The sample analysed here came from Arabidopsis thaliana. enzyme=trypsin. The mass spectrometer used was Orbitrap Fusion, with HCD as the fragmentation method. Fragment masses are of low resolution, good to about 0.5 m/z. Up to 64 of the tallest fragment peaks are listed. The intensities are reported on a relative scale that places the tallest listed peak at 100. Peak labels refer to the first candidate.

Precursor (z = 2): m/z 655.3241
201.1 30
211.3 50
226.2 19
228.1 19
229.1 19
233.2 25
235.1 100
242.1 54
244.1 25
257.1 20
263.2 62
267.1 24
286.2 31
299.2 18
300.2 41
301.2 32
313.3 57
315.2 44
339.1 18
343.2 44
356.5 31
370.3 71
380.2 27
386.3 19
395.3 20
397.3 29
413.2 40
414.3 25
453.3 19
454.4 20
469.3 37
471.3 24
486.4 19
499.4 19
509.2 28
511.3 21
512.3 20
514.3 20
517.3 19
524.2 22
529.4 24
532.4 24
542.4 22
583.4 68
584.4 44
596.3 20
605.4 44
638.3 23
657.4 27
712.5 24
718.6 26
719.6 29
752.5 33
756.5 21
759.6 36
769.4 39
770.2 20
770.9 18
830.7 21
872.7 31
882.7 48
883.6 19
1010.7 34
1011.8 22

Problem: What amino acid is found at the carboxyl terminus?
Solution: Phenylalanine, F.

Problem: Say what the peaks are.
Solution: 370.3 = b3 | 313.3 = y2 | 242.1 = b2 | 769.4 = b7 | 469.3 = b4 | 712.5 = b6

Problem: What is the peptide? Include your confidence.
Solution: IQQVDQGIDFF, probability 99%

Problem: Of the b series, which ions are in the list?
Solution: b2, b3, b4, b6 and b7.

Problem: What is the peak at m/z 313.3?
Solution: What appears at m/z 313.3 is y2, namely the last 2 residues (FF), charge 1+.